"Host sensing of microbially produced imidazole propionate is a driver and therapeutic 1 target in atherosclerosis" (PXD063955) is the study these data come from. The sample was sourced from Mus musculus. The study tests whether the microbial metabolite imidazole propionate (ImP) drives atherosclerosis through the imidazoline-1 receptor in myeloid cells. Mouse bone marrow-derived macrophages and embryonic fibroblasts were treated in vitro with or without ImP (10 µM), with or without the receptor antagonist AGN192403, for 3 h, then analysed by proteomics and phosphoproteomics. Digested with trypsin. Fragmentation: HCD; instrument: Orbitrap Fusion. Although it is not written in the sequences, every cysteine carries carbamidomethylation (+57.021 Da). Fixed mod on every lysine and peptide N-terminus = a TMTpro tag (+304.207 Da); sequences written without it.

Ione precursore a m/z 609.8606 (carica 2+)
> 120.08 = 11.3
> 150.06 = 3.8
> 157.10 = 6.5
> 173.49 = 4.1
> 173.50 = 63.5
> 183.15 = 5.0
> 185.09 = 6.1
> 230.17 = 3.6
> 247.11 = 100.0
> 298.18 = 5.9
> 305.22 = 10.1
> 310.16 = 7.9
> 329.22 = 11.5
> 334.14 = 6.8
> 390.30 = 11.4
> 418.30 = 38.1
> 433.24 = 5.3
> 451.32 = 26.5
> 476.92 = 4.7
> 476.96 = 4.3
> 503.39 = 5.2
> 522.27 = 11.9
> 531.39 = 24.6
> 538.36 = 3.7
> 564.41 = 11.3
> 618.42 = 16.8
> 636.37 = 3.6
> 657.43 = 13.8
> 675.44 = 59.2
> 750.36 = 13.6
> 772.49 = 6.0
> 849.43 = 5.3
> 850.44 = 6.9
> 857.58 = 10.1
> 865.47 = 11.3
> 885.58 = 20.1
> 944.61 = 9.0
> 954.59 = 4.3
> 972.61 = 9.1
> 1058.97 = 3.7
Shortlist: {"LISGPLSPM": "99%"}
Modified residues: only the fixed ones
Theoretical neutral mass: 1217.7014 Da
Matched intensity: 63%
Cleavages seen: 8 of 8
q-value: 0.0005
Source protein: Protein PRRC2A (Prrc2a, Q7TSC1)
Location: 1211-1219
Organism: Mus musculus
Neutral mass: 1217.707 Da
Specificity: one end was not made by the enzyme
Stretches of unproven order: none
Annotated peaks: y1+ 150.06 | SP-CO internal 157.10 | SP internal 185.09 | y2+ 247.11 | PLS internal 298.18 | cleaved tag 305.22 | y3+ 334.14 | a1+ 390.30 | b1+ 418.30 | a2+ 503.39 | b2+ 531.39 | b3+ 618.42 | b4-H2O+ 657.43 | b4+ 675.44 | b5+ 772.49 | a6+ 857.58 | b6+ 885.58 | a7+ 944.61 | b7-H2O+ 954.59 | b7+ 972.61